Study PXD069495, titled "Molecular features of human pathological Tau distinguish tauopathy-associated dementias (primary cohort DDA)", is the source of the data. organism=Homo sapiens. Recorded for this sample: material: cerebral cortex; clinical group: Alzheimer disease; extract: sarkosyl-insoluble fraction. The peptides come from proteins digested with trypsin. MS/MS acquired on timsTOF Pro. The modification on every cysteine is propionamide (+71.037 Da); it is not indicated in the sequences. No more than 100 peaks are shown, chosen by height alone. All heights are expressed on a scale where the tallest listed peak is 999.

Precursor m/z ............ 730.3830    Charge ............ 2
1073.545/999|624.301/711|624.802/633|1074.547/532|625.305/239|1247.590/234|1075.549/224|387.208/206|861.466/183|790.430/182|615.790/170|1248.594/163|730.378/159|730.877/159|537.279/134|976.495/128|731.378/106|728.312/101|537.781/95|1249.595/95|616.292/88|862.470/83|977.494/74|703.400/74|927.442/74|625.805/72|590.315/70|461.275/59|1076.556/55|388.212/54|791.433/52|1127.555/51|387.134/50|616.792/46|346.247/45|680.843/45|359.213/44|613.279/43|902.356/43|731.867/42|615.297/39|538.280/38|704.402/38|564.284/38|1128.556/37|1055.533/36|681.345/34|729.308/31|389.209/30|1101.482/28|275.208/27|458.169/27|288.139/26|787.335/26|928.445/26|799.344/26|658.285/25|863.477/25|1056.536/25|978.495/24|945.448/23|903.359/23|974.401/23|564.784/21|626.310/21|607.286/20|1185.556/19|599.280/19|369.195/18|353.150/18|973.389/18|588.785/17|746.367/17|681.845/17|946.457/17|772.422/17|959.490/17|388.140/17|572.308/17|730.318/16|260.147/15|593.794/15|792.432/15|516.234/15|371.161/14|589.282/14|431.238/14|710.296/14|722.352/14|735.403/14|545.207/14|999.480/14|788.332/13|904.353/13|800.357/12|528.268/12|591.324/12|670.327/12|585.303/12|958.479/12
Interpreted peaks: 1073.545 y10, 624.301 y11 2+, 624.802 y11 2+ isotope, 1074.547 y10 isotope, 625.305 y11 2+ 2nd isotope, 1247.590 y11, 1075.549 y10 2nd isotope, 387.208 b3, 861.466 y8, 790.430 y7, 615.790 y11-NH3 2+, 1248.594 y11 isotope, 730.378 prec 2+, 730.877 prec 2+ isotope, 537.279 y10 2+, 976.495 y9, 731.378 prec 2+ 2nd isotope, 537.781 y10 2+ isotope, 1249.595 y11 2nd isotope, 616.292 y11-NH3 2+ isotope, 862.470 y8 isotope, 977.494 y9 isotope, 703.400 y6, 625.805 y11 2+ 3rd isotope, 590.315 y5, 461.275 y4, 1076.556 y10 3rd isotope, 388.212 b3 isotope, 791.433 y7 isotope, 387.134 internal-CPD, 616.792 y11-NH3 2+ 2nd isotope, 346.247 y3, 680.843 y12 2+, 359.213 a3, 613.279 internal-PDASLE, 615.297 y11-H2O 2+, 538.280 y10 2+ 2nd isotope, 704.402 y6 isotope, 1055.533 y10-H2O, 681.345 y12 2+ isotope, 275.208 y2, 458.169 internal-CPDA, 288.139 internal-IC, 863.477 y8 2nd isotope, 1056.536 y10-H2O isotope, 978.495 y9 2nd isotope, 1185.556 b11, 599.280 b5, 369.195 b3-H2O, 681.845 y12 2+ 2nd isotope, 772.422 y7-H2O, 388.140 internal-CPD isotope, 572.308 y5-H2O, 792.432 y7 2nd isotope, 431.238 y8 2+, 999.480 b9, 528.268 y10-H2O 2+, 591.324 y5 isotope, 670.327 b6, 958.479 y9-H2O
Best hit: VICPDASLEDAKK
Match probability: 99%
Mass error: +8.6 ppm
Explained intensity: 87%
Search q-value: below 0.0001
Taxon: Homo sapiens
Neutral mass: 1458.751 Da
Cleavage: one end was not made by the enzyme
Order not shown by the fragments: none